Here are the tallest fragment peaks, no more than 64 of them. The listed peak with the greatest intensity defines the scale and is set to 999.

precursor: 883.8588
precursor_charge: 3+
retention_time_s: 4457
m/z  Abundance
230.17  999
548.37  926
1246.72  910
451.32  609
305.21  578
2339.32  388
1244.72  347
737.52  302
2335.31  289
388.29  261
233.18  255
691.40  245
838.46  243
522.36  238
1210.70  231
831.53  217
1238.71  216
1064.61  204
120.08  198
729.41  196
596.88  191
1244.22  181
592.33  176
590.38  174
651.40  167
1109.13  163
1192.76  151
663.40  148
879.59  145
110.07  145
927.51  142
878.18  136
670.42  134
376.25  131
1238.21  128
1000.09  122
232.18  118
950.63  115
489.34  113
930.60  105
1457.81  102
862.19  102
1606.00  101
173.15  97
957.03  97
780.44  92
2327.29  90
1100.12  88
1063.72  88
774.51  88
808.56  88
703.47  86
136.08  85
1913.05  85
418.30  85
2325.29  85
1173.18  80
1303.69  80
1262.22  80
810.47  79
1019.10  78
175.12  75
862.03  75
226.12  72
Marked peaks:
* 451.32 = y1 +K(tmtpro)
* 522.36 = y2 +A
* 651.40 = y3 +E
* 780.44 = y4 +E
* 927.51 = y5 +F
* 1457.81 = y9
* 729.41 = y9++
* 1913.05 = y14
* 957.03 = y14++
* 737.52 = b1 +(tmtpro)-K(tmtpro)
* 808.56 = b2 +A
* 879.59 = b3 +A
* 950.63 = b4 +A
* 1063.72 = b5 +L
* 1192.76 = b6 +E
* 596.88 = b6++
* 670.42 = b7++ +F
* 862.03 = b10++ +LNR
* 1000.09 = b12++ +FE
* 1064.61 = b13++ +E
* 1100.12 = b14++ +A
* 878.18 = precursor-NH3+++
* 120.08 = F immonium
* 305.21 = tag ion
Putative peptide: (tmtpro)-K(tmtpro)AAALEFLNRFEEAK(tmtpro) (99%)
Formula: C103[13C]21H200N24[15N]6O32
Precursor error: +2.8 ppm
Intensity explained: 34%
Bond coverage: 12 of 14
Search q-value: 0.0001
Protein: Stress-induced-phosphoprotein 1 (Stip1, Q60864)
Species: Mus musculus
Measured neutral mass: 2648.555 Da
Stretches of unproven order: L8-R10

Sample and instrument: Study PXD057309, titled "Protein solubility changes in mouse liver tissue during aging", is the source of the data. Sample from Mus musculus. The digestion used trypsin. Spectra were acquired by HCD fragmentation; the instrument was Orbitrap Exploris 480.